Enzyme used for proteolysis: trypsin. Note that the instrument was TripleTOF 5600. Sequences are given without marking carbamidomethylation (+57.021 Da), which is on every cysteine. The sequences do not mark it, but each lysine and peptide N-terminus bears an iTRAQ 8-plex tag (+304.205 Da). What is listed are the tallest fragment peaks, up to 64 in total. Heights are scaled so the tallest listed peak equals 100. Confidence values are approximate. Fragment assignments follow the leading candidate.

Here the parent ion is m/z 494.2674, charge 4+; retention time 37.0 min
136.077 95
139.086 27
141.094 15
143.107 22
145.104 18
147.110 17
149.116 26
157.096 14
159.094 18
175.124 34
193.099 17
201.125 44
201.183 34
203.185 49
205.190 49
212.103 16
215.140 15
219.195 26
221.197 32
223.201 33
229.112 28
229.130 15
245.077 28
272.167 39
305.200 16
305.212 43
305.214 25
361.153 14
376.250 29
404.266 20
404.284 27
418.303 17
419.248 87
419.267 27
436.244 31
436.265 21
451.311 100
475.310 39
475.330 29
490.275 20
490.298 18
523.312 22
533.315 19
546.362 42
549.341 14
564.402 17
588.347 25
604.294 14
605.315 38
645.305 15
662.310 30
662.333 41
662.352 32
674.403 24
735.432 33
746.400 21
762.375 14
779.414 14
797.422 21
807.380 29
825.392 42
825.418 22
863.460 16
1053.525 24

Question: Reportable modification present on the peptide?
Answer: No modification to report.

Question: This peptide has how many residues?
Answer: It contains 12 residues.

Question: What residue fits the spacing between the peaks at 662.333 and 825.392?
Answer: The separation is 163.059, consistent with tyrosine (Y) at residue mass 163.063.

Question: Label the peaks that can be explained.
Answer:
mz,ion
451.311,y1
564.402,y2
419.248,b1
490.298,b2
605.315,b3
662.333,b4
825.392,b5
1053.525,b7
645.305,b4-NH3
807.380,b5-H2O
136.077,Y immonium
305.212,intact tag

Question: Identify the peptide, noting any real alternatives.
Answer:
- NADGYIDLDELK	almost certain, 99%

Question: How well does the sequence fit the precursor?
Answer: Taking 494.2715 as the calculated m/z, the error equals -8.2 ppm.

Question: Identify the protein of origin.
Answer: Troponin C, slow skeletal and cardiac muscles (TNNC1, A0ABI8A9P0), residues 163 to 174.

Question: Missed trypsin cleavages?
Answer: None present.